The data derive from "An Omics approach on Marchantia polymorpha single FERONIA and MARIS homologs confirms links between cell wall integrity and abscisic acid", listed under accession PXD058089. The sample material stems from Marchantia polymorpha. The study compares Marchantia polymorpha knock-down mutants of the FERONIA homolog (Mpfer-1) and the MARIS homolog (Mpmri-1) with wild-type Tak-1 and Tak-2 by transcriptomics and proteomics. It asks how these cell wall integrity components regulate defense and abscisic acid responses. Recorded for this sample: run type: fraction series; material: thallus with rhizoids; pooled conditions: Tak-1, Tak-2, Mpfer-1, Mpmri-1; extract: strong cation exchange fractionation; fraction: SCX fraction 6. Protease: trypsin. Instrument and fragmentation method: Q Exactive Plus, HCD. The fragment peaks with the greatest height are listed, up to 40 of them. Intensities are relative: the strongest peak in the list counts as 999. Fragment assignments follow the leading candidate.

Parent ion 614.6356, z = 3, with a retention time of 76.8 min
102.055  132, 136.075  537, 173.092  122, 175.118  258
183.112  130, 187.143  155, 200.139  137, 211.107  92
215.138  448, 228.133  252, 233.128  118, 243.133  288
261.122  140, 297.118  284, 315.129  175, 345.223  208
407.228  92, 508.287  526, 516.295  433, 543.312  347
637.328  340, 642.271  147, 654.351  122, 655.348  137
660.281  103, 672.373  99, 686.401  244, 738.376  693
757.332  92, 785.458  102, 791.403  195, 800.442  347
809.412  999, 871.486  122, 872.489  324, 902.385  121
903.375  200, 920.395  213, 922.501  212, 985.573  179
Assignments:
- 175.118: y1
- 345.223: y3
- 508.287: y4
- 637.328: y5
- 738.376: y6
- 809.412: y7
- 922.501: y8
- 228.133: b2
- 660.281: b6
- 757.332: b7
- 920.395: b8
- 791.403: y7-H2O
- 211.107: b2-NH3
- 642.271: b6-H2O
- 902.385: b8-H2O
- 903.375: b8-NH3
- 200.139: a2
- 173.092: int(AT)
- 233.128: int(PY-CO)
- 261.122: int(PY)
- 102.055: imm E
- 136.075: imm Y
Rank 1: LNTDESPYIATEYGIR (high)
Modified residues: none; Elemental formula: C81H124N20O29; Precursor mass error: +0.4 ppm; Bond coverage: 10 of 15; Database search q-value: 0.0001; Residues the ladder does not order: L1-N2, T3-S6, G14-I15